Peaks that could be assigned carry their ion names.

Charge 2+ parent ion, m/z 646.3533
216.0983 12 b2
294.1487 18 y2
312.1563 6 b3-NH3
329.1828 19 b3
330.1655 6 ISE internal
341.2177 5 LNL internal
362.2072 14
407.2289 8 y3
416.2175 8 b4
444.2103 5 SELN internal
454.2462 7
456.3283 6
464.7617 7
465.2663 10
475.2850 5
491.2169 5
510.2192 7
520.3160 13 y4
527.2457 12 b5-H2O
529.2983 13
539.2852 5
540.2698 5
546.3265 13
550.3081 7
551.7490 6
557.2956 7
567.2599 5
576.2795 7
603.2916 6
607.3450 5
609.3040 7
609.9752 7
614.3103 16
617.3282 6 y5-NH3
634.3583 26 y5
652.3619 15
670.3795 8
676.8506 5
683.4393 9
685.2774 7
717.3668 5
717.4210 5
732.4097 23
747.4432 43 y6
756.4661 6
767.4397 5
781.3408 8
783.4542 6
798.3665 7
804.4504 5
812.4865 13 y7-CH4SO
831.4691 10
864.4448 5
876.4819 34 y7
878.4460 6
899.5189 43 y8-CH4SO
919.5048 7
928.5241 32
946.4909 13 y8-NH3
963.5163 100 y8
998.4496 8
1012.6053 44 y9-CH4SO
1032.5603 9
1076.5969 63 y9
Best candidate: SQISELNLLM[Oxidation]K (confident)
PTMs: oxidation on M10
Elemental formula: C55H98N14O19S
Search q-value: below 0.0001
From protein: E3 ubiquitin-protein ligase TRIM36 (TRIM36, Q9NQ86)
Location: 276-286
Taxon: Homo sapiens

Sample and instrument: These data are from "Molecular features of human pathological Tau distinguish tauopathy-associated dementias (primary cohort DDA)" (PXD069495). Taxon: Homo sapiens. Conditions of this sample: material: cerebral cortex; clinical group: chronic traumatic encephalopathy; extract: sarkosyl-insoluble fraction. Proteolysis was carried out with trypsin. Acquisition instrument: timsTOF Pro.